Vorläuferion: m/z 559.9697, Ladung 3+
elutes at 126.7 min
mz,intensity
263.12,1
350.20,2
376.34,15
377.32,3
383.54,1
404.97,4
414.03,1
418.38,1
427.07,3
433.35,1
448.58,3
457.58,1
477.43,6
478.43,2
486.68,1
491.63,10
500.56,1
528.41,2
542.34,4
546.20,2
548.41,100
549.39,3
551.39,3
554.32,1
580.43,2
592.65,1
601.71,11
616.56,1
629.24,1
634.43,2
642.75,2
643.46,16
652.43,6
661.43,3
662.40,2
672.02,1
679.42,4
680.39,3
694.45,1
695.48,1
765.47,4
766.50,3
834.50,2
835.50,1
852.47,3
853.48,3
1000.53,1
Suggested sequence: [+229.1629]-LM[+15.9949]GFASFDSTK[+229.1629]
Confidence: 99%
Elemental formula: C70[13C]8H122N14[15N]2O22S
Cleavages seen: 5 of 10
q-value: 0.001
Species: Homo sapiens
Precursor neutral mass: 1676.887 Da
Ion assignments:
mz,ion
376.34,y1
377.32,y1 iso1
477.43,y2
478.43,y2 iso1
491.63,b7-18(2+)
601.71,b9(2+)
642.75,b10-18(2+)
661.43,y4-18
679.42,y4
765.47,b5
852.47,b6

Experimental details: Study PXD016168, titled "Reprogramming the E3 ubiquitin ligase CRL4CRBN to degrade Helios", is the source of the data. Origin (species): Homo sapiens. The enzyme used for digestion was trypsin. MS instrument: Orbitrap Fusion Lumos | fragmentation: CID. The fragment scans are low resolution (about ±0.5 m/z).